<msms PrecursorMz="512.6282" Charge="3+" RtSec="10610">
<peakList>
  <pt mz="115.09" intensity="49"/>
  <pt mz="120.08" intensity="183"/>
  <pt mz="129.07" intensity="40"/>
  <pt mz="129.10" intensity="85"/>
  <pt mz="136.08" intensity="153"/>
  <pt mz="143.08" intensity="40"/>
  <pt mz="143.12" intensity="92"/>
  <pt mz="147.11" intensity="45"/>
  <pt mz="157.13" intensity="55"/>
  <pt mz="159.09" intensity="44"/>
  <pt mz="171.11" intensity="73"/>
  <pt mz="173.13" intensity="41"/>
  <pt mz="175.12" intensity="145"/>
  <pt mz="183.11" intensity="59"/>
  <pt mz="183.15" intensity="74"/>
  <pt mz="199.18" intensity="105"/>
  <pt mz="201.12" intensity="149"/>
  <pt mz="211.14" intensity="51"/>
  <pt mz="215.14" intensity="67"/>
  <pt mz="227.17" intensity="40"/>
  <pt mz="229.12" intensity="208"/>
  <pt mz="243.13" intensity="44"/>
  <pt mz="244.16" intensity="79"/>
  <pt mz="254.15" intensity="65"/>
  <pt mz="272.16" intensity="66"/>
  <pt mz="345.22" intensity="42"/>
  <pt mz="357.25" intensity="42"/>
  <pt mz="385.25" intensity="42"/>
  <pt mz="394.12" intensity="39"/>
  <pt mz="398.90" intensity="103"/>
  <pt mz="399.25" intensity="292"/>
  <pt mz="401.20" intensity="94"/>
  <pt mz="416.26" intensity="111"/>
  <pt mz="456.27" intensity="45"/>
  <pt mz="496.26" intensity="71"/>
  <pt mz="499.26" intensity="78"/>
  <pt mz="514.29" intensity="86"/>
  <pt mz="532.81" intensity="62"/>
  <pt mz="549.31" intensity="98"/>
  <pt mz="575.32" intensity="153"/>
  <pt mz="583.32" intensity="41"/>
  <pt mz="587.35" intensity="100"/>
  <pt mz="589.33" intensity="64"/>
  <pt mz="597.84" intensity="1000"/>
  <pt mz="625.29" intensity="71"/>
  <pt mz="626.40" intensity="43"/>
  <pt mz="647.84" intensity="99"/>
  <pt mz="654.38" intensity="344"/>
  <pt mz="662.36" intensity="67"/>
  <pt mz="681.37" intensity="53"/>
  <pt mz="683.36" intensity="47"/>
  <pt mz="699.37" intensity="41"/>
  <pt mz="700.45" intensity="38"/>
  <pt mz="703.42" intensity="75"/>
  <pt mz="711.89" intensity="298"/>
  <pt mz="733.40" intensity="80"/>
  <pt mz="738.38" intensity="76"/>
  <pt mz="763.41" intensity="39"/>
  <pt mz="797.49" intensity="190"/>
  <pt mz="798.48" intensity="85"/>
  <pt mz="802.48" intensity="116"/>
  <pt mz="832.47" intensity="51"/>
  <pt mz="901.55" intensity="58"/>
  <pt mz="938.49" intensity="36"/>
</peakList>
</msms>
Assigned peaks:
175.12  y1 +R
345.22  y3 +VA
416.26  y4 +A
626.40  y6 +PL
456.27  y8^2 +RE
549.31  y9^2 +W
597.84  y10^2 +P
398.90  y10^3
654.38  y11^2 +L
711.89  y12^2 +D
229.12  b2 +LD
589.33  y10-17^2
201.12  a2
143.12  int(AV-28)
171.11  int(AV)
183.15  int(LP-28)
211.14  int(LP)
159.09  immonium W
Candidate sequences:
- LDLPWREPLAVAR, very high, 99%
PTMs: none
Molecular formula: C71H114N20O18
Theoretical neutral mass: 1534.8620 Da
Mass error: +0.5 ppm
Bond coverage: 9 of 12
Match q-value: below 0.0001
Order not fixed by the main ion series: R6-E7, P8-L9, V11-A12

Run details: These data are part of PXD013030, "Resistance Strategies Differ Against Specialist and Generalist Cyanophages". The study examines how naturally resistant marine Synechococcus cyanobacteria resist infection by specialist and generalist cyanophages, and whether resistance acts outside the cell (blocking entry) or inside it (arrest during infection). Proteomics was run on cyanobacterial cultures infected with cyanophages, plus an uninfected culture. Recorded for this sample: organism: Synechococcus; treatment: uninfected. Digest: trypsin. Setup: Q Exactive, HCD.